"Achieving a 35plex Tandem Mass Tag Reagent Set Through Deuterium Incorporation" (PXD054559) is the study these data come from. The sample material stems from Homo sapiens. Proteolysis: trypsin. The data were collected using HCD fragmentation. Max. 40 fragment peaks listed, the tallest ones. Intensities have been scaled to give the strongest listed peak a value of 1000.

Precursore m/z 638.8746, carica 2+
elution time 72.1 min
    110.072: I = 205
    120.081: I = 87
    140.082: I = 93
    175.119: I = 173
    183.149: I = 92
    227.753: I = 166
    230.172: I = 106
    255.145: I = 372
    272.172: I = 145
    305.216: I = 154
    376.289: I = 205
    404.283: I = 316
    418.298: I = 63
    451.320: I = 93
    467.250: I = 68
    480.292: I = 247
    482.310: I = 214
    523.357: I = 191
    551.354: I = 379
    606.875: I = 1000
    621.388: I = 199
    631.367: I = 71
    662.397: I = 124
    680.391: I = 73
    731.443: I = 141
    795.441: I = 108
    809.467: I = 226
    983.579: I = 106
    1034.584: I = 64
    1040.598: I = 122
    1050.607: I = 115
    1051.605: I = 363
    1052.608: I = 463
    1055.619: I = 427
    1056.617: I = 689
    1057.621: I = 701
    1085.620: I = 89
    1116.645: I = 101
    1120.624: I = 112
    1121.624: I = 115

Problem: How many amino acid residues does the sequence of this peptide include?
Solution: 8 residues in total.

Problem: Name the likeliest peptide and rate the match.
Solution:
* [+304.2071]-VFPM[+15.9949]PLPR, probability 99%

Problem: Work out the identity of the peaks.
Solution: 175.119: y1 +R, 272.172: y2 +P, 482.310: y4 +PL, 404.283: b1 +[+304.2071]-V, 551.354: b2 +F, 795.441: b4 +PM[+15.9949], 255.145: y2-17, 662.397: y6-64, 809.467: y7-64, 731.443: b4-64, 376.289: a1, 523.357: a2, 606.875: precursor-64^2, 120.081: F immonium, 305.216: intact tag

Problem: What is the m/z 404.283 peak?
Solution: It is b1 at m/z 404.283: the first residue (V), charge 1+.

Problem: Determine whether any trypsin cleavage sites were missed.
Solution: No missed sites.

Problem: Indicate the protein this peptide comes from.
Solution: Condensin complex subunit 2 (NCAPH, Q15003), residues 33 to 40.